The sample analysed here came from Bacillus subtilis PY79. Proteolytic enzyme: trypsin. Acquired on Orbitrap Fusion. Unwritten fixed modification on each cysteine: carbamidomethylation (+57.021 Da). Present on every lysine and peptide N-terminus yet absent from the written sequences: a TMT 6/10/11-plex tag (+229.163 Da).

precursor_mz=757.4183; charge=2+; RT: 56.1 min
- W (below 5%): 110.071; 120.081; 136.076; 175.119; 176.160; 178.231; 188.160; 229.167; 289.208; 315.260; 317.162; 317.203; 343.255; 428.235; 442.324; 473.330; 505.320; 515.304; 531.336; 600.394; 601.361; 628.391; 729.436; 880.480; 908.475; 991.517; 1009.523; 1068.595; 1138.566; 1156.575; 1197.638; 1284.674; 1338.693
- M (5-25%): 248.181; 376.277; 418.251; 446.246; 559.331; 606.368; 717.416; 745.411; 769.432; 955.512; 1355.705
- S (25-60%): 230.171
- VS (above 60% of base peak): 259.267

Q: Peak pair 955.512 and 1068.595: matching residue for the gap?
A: The gap equals 113.083 and corresponds to leucine or isoleucine (L/I), which has a residue mass of 113.084.

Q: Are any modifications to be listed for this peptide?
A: Modifications to report: none.

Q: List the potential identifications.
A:
- SELWYTEK (secure, 99%)

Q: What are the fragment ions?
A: 136.076 is imm(Y) | 230.171 is tag ion | 289.208 is a1+ | 317.203 is b1+ | 376.277 is y1+ | 418.251 is a2+ | 428.235 is b2-H2O+ | 446.246 is b2+ | 505.320 is y2+ | 531.336 is a3+ | 559.331 is b3+ | 606.368 is y3+ | 717.416 is a4+ | 745.411 is b4+ | 769.432 is y4+ | 880.480 is a5+ | 908.475 is b5+ | 955.512 is y5+ | 991.517 is b6-H2O+ | 1009.523 is b6+ | 1068.595 is y6+ | 1138.566 is b7+ | 1197.638 is y7+

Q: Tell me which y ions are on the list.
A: y1, y2, y3, y4, y5, y6 and y7.

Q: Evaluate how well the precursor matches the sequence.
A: The calculated m/z is 757.4188, so the error is -0.6 ppm.

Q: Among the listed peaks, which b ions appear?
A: b1, b2, b3, b4, b5, b6 and b7.

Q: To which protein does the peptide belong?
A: Polyamine aminopropyltransferase (speE, P70998), residues 2 to 9.